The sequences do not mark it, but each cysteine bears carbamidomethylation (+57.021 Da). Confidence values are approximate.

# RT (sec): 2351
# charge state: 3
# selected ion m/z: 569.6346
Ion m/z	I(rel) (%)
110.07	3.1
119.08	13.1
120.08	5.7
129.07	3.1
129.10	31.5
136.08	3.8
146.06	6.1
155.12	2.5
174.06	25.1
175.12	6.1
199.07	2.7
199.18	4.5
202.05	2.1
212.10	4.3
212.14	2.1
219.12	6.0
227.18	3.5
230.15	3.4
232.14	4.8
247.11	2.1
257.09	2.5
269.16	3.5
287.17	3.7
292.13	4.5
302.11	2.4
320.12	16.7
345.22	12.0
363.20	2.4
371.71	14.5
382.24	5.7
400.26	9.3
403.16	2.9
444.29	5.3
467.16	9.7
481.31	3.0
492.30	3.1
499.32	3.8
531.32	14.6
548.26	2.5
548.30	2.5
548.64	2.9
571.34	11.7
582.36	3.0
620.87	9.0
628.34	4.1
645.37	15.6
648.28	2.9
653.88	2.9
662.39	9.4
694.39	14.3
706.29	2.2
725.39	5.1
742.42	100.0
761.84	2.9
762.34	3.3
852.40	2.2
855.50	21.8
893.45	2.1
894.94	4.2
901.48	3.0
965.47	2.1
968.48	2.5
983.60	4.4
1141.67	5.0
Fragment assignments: 175.12 y1; 212.10 internal PN; 212.14 internal TK-18; 219.12 internal M[Oxidation]V-28; 230.15 internal TK; 232.14 y2; 247.11 internal M[Oxidation]V; 269.16 internal GTK-18; 287.17 internal GTK; 292.13 a2; 302.11 b2-18; 320.12 b2; 345.22 y3; 363.20 y7-17^2; 371.71 y7^2; 400.26 internal GTKL; 403.16 b3-64; 444.29 y4; 467.16 b3; 492.30 y9^2; 531.32 y5; 548.30 prec-64^3; 548.64 prec-64^3 13C; 571.34 y11^2; 620.87 y12^2; 628.34 y6-17; 645.37 y6; 662.39 y13-64^2; 694.39 y13^2; 706.29 b6-18; 725.39 y7-17; 742.42 y7; 852.40 b7; 855.50 y8; 901.48 b8-64; 965.47 b8; 983.60 y9; 1141.67 y11
Candidate sequences:
#1 TW[Dioxidation]M[Oxidation]VGTKLPNSVLGR (confidence 90%)
Modified residues: dioxidation on W2 and oxidation on M3 | Elemental formula: C74H123N21O23S | Monoisotopic mass: 1705.8821 Da | Precursor error: -0.1 ppm | Matched intensity: 70% | Backbone bonds with an ion: 12 of 14 | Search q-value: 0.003 | Protein: EH domain-containing protein 2 (EHD2, Q9NZN4) | Precursor neutral mass: 1705.882 Da | Residues the ladder does not order: T1-W2, G5-T6

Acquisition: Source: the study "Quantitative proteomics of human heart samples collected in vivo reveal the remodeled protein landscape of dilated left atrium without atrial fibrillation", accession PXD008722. Sampled organism(s): Homo sapiens. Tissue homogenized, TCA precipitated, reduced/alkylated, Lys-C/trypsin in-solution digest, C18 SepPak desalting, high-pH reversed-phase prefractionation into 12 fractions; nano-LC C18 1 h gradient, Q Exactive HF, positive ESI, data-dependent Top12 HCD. Experimental condition: material: right atrium biopsy; clinical group: mitral valve regurgitation; fraction: 7. Enzyme used for proteolysis: trypsin. Fragmentation = HCD.